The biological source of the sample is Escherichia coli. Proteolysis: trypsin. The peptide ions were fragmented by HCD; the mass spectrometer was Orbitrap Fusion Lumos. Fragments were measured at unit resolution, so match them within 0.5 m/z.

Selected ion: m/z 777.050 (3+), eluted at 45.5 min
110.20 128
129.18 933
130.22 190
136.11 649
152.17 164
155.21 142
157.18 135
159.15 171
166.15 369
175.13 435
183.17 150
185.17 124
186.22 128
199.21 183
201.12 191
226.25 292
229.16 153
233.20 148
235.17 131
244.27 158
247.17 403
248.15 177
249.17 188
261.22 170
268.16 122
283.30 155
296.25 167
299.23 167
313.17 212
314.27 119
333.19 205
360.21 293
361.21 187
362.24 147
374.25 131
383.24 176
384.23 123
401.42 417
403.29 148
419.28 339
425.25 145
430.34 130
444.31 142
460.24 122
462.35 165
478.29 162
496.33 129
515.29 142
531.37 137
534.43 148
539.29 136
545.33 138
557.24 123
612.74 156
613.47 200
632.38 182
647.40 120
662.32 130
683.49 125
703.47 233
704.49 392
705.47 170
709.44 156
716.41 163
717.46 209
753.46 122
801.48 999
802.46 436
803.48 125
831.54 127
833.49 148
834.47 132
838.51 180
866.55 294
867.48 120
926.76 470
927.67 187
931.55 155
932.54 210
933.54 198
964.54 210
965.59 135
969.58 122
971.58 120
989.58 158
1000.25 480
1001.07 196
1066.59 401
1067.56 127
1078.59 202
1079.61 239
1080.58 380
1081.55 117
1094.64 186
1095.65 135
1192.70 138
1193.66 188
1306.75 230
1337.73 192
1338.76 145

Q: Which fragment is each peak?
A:
y1 +R	175.13
y3 +IM	419.28
y4 +D	534.43
y5 +L	647.40
y6 +G	704.49
y7 +P	801.48
y8 +Y	964.54
y9^2+ +L	539.29
y11 +PY	1337.73
y16^2+	926.76
y17^2+ +F	1000.25
b3^2+ +SDK	166.15
b4 +F	478.29
b10^2+	545.33
b12^2+ +YL	683.49
y1-H2O	157.18
b3-H2O	313.17
b4-H2O	460.24
y7^2+ or y3-H2O	401.42
imm(Y)	136.11
y6 M+1	705.47
y7 M+1	802.46
y8 M+1	965.59
y11 M+1	1338.76

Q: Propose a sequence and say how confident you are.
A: SDKFGEGRDPYLYPGLDIMR - 99%